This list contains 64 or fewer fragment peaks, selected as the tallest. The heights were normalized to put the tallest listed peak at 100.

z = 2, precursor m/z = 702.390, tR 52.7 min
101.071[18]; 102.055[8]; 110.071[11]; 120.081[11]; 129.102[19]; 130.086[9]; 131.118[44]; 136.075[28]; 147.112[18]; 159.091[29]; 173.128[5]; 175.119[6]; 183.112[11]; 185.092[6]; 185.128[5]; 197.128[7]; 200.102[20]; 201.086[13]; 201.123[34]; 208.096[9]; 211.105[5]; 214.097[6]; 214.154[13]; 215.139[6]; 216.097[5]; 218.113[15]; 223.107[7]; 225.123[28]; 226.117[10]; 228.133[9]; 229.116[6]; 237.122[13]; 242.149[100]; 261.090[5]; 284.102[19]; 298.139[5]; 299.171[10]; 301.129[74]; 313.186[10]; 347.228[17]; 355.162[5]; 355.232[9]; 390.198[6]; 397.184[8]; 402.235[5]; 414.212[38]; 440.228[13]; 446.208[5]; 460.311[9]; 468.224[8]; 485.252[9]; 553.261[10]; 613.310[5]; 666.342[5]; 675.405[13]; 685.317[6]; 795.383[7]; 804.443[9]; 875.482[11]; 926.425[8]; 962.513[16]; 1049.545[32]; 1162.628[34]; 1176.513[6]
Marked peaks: y1 +K 147.112, y3 +SL 347.228, y4 +I 460.311, y6 +SQ 675.405, y7 +E 804.443, y8 +A 875.482, y9 +S 962.513, y10 +S 1049.545, y11 +L 1162.628, b2 +LQ 242.149, b3 +L 355.232, y1-H2O 129.102, y1-NH3 130.086, b2-NH3 225.123, a2 214.154, imm. Q 101.071, imm. E 102.055
Assignment: LQLSSAESQISLK
Conf.: 0.99
Modified residues: none | Calculated monoisotopic mass: 1402.7668 Da | Matched intensity: 38% | Cleavages seen: 9 of 12 | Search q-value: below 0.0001 | From protein: Huntingtin interacting protein 1 (Hip1, Q8MQJ8) | Observed mass: 1402.765 Da | Order not fixed by the main ion series: L1-Q2, S8-Q9, S11-L12

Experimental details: Species sampled: Drosophila melanogaster. Digested with trypsin. Measured on Q Exactive (HCD).